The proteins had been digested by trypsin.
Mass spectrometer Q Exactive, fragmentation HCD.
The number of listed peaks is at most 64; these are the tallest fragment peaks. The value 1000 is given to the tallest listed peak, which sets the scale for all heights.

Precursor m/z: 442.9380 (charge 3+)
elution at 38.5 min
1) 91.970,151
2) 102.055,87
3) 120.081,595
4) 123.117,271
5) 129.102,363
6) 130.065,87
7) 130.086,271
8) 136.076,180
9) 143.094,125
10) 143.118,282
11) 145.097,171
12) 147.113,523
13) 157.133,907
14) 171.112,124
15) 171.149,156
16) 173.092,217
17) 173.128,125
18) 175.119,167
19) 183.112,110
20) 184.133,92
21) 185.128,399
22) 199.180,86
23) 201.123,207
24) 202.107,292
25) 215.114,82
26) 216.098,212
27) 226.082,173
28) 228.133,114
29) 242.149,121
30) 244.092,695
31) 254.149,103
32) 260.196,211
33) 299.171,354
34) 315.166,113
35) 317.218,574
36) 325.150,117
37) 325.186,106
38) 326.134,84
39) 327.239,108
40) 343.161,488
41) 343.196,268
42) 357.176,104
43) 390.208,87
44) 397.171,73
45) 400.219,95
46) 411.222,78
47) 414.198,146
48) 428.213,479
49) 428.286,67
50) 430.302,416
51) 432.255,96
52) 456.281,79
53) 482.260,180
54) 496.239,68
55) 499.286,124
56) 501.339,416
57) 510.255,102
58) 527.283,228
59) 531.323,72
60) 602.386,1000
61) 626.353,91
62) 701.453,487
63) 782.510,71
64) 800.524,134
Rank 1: ALNEVVVTALGIK
Confidence: firm, 99%
Other contenders: none
Modifications: none; Molecular formula: C60H107N15O18; Calculated monoisotopic mass: 1325.7919 Da; Mass error: +0.2 ppm; Bond coverage: 11 of 12; Measured neutral mass: 1325.792 Da; Residues whose order the peaks leave open: A1-L2
Matched peaks:
1) 91.970,151 <?>
2) 102.055,87 <Imm-E>
3) 120.081,595 <?>
4) 123.117,271 <?>
5) 129.102,363 <y1-H2O>
6) 130.065,87 <?>
7) 130.086,271 <y1-NH3>
8) 136.076,180 <?>
9) 143.094,125 <?>
10) 143.118,282 <internal-LG-CO>
11) 145.097,171 <internal-TA-CO>
12) 147.113,523 <y1>
13) 157.133,907 <a2>
14) 171.112,124 <internal-LG>
15) 171.149,156 <?>
16) 173.092,217 <internal-TA>
17) 173.128,125 <internal-VT-CO>
18) 175.119,167 <?>
19) 183.112,110 <internal-VT-H2O>
20) 184.133,92 <?>
21) 185.128,399 <b2>
22) 199.180,86 <?>
23) 201.123,207 <internal-VT>
24) 202.107,292 <?>
25) 215.114,82 <?>
26) 216.098,212 <internal-NE-CO>
27) 226.082,173 <internal-NE-H2O>
28) 228.133,114 <internal-LN>
29) 242.149,121 <internal-ALG>
30) 244.092,695 <internal-NE>
31) 254.149,103 <?>
32) 260.196,211 <y2>
33) 299.171,354 <b3>
34) 315.166,113 <?>
35) 317.218,574 <y3>
36) 325.150,117 <internal-NEV-H2O>
37) 325.186,106 <?>
38) 326.134,84 <?>
39) 327.239,108 <?>
40) 343.161,488 <internal-NEV>
41) 343.196,268 <internal-TALG>
42) 357.176,104 <internal-LNE>
43) 390.208,87 <?>
44) 397.171,73 <?>
45) 400.219,95 <a4>
46) 411.222,78 <?>
47) 414.198,146 <?>
48) 428.213,479 <b4>
49) 428.286,67 <?>
50) 430.302,416 <y4>
51) 432.255,96 <?>
52) 456.281,79 <?>
53) 482.260,180 <?>
54) 496.239,68 <?>
55) 499.286,124 <a5>
56) 501.339,416 <y5>
57) 510.255,102 <b5-NH3>
58) 527.283,228 <b5>
59) 531.323,72 <?>
60) 602.386,1000 <y6>
61) 626.353,91 <b6>
62) 701.453,487 <y7>
63) 782.510,71 <y8-H2O>
64) 800.524,134 <y8>